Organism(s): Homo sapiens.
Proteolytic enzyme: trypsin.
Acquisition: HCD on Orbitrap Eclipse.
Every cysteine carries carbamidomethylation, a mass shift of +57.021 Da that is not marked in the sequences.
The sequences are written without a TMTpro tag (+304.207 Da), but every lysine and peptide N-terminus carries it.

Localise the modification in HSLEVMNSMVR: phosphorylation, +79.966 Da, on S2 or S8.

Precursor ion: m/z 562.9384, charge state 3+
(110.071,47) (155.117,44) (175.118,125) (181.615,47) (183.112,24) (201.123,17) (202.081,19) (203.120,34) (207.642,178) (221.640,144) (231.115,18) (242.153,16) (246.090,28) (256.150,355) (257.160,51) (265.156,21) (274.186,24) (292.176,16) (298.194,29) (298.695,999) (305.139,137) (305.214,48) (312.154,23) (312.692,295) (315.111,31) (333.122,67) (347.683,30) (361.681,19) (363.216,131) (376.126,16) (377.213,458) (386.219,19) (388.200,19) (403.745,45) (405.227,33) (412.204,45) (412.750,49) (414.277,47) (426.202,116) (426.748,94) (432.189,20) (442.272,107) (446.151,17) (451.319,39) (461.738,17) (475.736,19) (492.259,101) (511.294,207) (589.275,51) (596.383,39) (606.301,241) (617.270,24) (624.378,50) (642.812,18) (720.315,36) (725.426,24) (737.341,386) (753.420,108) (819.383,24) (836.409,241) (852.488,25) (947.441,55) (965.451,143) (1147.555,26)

It is on S2, making the peptide HS(ph)LEVMNSMVR. A fit to y(5) at 606.301, y(6) at 737.341 and y(7) at 836.409 is obtained with S2 and not with S8.

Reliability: 99%
Interpreted peaks:
175.118: y(1)
274.186: y(2)
405.227: y(3)
492.259: y(4)
606.301: y(5)
737.341: y(6)
836.409: y(7)
965.451: y(8)
442.272: b(1)
221.640: b(1)^2
305.139: b(2)^2
361.681: b(3)^2
426.202: b(4)^2
475.736: b(5)^2
257.160: y(2)-17
388.200: y(3)-17
589.275: y(5)-17
720.315: y(6)-17
819.383: y(7)-17
947.441: y(8)-18
1147.555: y(10)-98
511.294: b(2)-98
256.150: b(2)-98^2
624.378: b(3)-98
312.692: b(3)-98^2
753.420: b(4)-98
377.213: b(4)-98^2
852.488: b(5)-98
426.748: b(5)-98^2
414.277: a(1)
202.081: internal NS
203.120: internal VM-28
231.115: internal VM
246.090: internal MN
315.111: internal MNS-18
333.122: internal MNS
432.189: internal VMNS
110.071: immonium H
305.214: whole tag